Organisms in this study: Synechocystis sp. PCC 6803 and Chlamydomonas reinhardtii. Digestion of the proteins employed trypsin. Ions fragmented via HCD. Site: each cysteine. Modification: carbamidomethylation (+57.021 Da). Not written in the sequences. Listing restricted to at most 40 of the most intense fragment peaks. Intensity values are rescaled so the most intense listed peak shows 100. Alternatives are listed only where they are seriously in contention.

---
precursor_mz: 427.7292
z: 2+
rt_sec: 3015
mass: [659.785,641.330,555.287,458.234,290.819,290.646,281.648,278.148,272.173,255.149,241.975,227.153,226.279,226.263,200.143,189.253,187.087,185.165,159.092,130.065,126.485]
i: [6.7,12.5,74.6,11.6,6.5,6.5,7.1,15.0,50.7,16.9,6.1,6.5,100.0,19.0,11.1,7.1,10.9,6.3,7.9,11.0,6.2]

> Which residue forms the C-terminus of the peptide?
Residue: arginine (R).

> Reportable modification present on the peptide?
Negative.

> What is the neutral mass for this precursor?
It is 853.444 Da, since (m/z − 1.00728) × 2 gives that value.

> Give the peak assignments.
272.173 is y2; 458.234 is y4; 555.287 is y5; 278.148 is y5^2+; 255.149 is y2-NH3; 159.092 is W immonium

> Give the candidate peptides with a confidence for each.
WLPGEPR
Reliability: 95%

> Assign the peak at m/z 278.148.
You are looking at y5^2+ at m/z 278.148, which corresponds to the last 5 residues (PGEPR), charge 2+.

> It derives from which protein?
CobW C-terminal domain-containing protein (CHLRE_16g692901v5, A0A2K3CSE2, Chlamydomonas reinhardtii), residues 476 to 482.

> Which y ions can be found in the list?
y2, y4 and y5.

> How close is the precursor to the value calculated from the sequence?
m/z calculated: 427.7296. Resulting error: -0.9 ppm.